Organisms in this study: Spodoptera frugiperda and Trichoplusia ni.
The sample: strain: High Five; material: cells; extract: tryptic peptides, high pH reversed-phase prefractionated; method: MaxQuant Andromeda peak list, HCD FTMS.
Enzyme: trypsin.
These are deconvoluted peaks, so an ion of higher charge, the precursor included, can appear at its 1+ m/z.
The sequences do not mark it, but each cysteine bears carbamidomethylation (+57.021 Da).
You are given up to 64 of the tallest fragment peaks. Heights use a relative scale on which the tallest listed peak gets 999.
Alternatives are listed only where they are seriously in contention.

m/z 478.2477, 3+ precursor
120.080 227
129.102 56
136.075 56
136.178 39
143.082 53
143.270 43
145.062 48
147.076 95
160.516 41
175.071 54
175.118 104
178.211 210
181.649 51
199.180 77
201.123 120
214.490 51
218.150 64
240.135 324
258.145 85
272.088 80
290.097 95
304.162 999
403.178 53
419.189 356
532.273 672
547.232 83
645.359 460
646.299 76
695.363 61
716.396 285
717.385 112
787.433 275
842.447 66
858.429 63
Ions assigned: 175.12 -> y1, 304.16 -> y2, 419.19 -> y3, 532.27 -> y4, 645.36 -> y5, 716.40 -> y6, 787.43 -> y7, 175.07 -> b2, 290.10 -> b3, 403.18 -> b4, 547.23 -> b6, 646.30 -> b7, 272.09 -> b3-H2O, 147.08 -> a2, 143.08 -> int(AA), 145.06 -> int(SG), 201.12 -> int(IS), 240.14 -> int(ISG-H2O), 258.15 -> int(ISG)
Peptide call: SSDISGVAALLDER - 99%
Molecular formula: C59H101N17O24
Error: +0.5 ppm
Backbone bonds with an ion: 11 of 13
Source protein: protein kinase C (LOC113491871, A0A7E5V9B5)
Protein positions: 222-235
Organism: Trichoplusia ni
Neutral mass: 1431.721 Da